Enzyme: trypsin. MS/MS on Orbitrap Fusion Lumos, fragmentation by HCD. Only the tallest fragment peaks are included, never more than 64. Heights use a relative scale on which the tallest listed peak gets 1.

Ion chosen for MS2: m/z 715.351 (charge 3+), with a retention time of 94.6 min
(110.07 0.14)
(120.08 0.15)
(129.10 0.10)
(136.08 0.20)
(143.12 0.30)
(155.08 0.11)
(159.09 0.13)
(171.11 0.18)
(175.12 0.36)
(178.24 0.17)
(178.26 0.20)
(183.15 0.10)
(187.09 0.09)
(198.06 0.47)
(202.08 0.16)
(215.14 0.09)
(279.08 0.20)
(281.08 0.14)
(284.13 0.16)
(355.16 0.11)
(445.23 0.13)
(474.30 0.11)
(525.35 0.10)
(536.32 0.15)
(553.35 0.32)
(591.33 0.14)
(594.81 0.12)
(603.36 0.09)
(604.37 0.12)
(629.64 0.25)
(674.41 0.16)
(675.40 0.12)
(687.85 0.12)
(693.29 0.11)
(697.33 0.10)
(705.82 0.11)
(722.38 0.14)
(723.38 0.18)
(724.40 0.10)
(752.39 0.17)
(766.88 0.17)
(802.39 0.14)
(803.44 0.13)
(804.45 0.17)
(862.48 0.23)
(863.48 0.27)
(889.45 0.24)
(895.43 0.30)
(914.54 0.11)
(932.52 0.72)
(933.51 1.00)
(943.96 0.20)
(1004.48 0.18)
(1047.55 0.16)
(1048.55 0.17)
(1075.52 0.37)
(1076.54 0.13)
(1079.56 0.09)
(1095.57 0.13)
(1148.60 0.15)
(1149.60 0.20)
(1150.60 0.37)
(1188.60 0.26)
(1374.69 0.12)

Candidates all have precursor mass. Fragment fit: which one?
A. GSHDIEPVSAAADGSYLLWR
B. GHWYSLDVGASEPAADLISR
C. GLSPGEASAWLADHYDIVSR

Choose C, GLSPGEASAWLADHYDIVSR. The b and y ion matches total 1 for A, 1 for B and 16 for C.

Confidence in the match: 0.99
Ions assigned: {"imm. H": 110.07, "imm. Y": 136.08, "a2": 143.12, "imm. W": 159.09, "b2": 171.11, "y1": 175.12, "int. PGE": 284.13, "int. PGEA": 355.16, "y7^2": 445.23, "y4": 474.30, "y10^2": 594.81, "y17^3": 629.64, "y11^2": 687.85, "y6": 752.39, "y13^2": 766.88, "y14^2": 802.39, "y7": 889.45, "y16^2": 895.43, "y17^2": 943.96, "y8": 1004.48, "y9": 1075.52, "y10": 1188.60, "y11": 1374.69}